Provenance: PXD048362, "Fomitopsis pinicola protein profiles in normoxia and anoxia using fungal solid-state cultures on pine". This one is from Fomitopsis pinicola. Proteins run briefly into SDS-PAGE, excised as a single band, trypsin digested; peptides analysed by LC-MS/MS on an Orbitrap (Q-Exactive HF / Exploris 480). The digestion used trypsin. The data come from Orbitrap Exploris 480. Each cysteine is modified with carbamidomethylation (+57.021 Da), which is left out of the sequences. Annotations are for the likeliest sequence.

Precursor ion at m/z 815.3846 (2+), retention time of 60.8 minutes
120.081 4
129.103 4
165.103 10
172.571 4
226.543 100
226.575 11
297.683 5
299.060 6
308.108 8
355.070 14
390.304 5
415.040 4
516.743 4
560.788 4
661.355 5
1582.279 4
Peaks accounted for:
* 661.355 = y(6)
* 308.108 = b(2)
* 129.103 = y(1)-H2O
* 120.081 = imm(F)
Match: FCSSGLM[Oxidation]AVTDIANK (tentative)
Precursor neutral mass: 1628.755 Da